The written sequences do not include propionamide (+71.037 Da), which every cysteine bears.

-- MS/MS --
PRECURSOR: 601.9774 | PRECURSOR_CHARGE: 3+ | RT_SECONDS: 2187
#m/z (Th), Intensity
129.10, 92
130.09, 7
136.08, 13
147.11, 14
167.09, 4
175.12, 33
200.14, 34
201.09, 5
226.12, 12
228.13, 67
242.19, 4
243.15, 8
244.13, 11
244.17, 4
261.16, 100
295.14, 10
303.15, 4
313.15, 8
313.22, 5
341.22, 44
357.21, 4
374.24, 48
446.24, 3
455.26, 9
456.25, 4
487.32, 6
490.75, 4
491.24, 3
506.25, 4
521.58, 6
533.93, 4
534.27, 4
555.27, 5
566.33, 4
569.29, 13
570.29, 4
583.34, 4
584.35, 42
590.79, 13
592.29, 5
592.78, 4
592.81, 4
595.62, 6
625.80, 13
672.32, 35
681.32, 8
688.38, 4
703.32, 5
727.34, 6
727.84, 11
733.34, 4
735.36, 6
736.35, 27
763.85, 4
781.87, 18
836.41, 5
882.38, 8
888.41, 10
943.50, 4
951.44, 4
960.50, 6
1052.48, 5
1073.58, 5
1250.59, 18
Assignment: KLPSQPTTDTSTDKER
Chance of being right: 0.90
Not ruled out: -
Modifications: none
Formula: C74H126N22O30
Calculated monoisotopic mass: 1802.9010 Da
Error: +5.2 ppm
Intensity explained: 14%
Bonds covered: 8 of 15
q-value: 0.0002
Protein: Biorientation of chromosomes in cell division protein 1-like 1 (BOD1L1, Q8NFC6)
Neutral mass: 1802.910 Da
Residues whose order the peaks leave open: K1-L2, S4-Q5, P6-T7, S11-E15
Peaks accounted for: 175.12: y1 | 1250.59: y11 | 781.87: y14++ | 625.80: y11++ | 681.32: y12-NH3++ | 735.36: y6 | 521.58: y14+++ | 836.41: y7 | 1052.48: y9 | 242.19: b2 | 570.29: b11-NH3++ | 733.34: y13++ | 951.44: y8

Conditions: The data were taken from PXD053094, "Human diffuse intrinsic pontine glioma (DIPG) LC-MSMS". Sample from Homo sapiens. The sample: material: anti-Flag immunoprecipitate from whole-cell lysate; extract: Flag affinity pull-down, SDS-PAGE gel bands. Cleavage enzyme: trypsin. Measured on Q Exactive HF (HCD).